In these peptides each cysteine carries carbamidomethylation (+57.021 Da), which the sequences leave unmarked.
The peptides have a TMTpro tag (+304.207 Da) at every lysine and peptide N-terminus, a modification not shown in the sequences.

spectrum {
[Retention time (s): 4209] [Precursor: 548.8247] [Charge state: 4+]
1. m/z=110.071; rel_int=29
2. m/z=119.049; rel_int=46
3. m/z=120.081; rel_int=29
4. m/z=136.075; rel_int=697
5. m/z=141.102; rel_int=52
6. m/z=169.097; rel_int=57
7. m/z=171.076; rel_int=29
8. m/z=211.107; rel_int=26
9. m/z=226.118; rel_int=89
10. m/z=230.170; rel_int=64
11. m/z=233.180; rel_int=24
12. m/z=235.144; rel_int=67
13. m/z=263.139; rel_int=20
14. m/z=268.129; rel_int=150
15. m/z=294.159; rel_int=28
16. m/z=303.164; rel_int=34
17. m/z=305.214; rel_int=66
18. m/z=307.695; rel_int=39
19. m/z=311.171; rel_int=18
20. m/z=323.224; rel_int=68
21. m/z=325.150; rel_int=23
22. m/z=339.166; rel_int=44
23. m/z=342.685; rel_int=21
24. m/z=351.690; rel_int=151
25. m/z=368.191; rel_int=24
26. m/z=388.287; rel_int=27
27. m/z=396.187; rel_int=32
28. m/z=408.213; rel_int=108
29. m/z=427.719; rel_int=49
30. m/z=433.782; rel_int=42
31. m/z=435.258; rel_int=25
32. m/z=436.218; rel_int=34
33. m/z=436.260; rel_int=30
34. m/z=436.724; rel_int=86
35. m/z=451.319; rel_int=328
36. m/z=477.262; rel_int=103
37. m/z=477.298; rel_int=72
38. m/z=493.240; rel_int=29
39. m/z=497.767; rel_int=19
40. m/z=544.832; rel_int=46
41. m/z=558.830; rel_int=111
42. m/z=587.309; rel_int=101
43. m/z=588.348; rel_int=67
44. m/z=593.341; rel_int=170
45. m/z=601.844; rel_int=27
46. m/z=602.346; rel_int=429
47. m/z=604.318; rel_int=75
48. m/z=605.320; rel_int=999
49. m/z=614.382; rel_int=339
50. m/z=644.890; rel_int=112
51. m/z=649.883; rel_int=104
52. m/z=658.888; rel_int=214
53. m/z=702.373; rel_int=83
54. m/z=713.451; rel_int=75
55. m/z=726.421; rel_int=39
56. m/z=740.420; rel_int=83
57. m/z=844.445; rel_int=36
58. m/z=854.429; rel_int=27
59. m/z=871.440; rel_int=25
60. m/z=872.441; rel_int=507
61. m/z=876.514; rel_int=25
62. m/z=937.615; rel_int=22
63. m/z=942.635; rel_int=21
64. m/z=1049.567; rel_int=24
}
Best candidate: KESYSIYVYK, probability 99%
Modifications: only the fixed ones
Theoretical neutral mass: 2191.2710 Da
Precursor error: -0.6 ppm
Share of listed intensity explained: 43%
Cleavages seen: 8 of 9
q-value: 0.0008
Residues whose order the peaks leave open: K1-E2
Ions assigned: 451.319 (y_1), 614.382 (y_2), 307.695 (y_2^2), 713.451 (y_3), 876.514 (y_4), 433.782 (b_2^2), 477.298 (b_3^2), 558.830 (b_4^2), 602.346 (b_5^2), 658.888 (b_6^2), 740.420 (b_7^2), 593.341 (b_5-H2O^2), 649.883 (b_6-H2O^2), 235.144 (internal YV-CO), 263.139 (internal YV), 136.075 (imm(Y)), 305.214 (intact tag)

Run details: The origin of the sample is Homo sapiens. enzyme=trypsin. The fragmentation method was HCD, and the measurements were made on Orbitrap Exploris 480.